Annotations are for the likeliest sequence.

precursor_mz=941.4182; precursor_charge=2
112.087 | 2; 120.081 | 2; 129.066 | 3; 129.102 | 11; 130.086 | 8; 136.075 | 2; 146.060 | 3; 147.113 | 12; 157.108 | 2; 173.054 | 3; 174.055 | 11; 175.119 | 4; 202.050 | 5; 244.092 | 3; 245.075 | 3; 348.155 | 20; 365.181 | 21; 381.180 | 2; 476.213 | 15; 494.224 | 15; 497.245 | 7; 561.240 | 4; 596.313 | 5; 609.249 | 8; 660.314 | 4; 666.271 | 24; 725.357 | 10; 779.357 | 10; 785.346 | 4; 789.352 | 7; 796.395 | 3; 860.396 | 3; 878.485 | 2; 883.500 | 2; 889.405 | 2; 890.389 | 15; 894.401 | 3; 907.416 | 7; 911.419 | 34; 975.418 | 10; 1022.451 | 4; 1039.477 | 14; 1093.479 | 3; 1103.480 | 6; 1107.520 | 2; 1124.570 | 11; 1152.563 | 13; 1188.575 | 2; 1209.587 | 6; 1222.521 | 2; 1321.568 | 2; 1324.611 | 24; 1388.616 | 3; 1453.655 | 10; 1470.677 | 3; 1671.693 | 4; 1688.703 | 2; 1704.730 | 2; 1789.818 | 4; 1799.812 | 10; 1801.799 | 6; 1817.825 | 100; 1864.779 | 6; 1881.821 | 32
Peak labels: {"y1+": 147.11, "y2+": 365.18, "y3+": 494.22, "y4+": 609.25, "y5+": 666.27, "y6+": 779.36, "y7+": 907.42, "y8+": 1022.45, "y9+": 1093.48, "y10+": 1222.52, "b5+": 561.24, "b6+": 660.31, "b7+": 789.35, "b8+": 860.40, "b9+": 975.42, "b10+": 1103.48, "b13+": 1388.62, "y1-H2O+": 129.10, "y1-NH3+": 130.09, "y2-NH3+": 348.16, "y3-H2O+": 476.21, "y7-H2O+": 889.41, "y7-NH3+": 890.39, "b5-CH4SO+": 497.25, "b6-CH4SO+": 596.31, "b7-CH4SO+": 725.36, "b8-CH4SO+": 796.40, "b9-CH4SO+": 911.42, "b10-CH4SO+": 1039.48, "b11-CH4SO+": 1152.56, "b12-CH4SO+": 1209.59, "b13-CH4SO+": 1324.61, "b14-CH4SO+": 1453.66, "p+": 1881.82, "R-NH3 immonium": 112.09}
What it could be:
1. RM(ox)GAEVEADQLGDEW(diox)K	90%
Modifications: oxidation on M2 and dioxidation on W15; Molecular formula: C77H120N22O31S; Theoretical neutral mass: 1880.8211 Da; Intensity explained: 65%; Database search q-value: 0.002; Measured neutral mass: 1880.822 Da; Residues whose order the peaks leave open: R1-E5

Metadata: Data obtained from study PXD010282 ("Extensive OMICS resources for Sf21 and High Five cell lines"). Organisms in this study: Spodoptera frugiperda and Trichoplusia ni. Conditions of this sample: strain: Sf21; material: cells; extract: tryptic peptides, high pH reversed-phase prefractionated; method: MaxQuant Andromeda peak list, HCD FTMS. Enzymatic digestion was performed using trypsin. These are deconvoluted peaks, so an ion of higher charge, the precursor included, can appear at its 1+ m/z.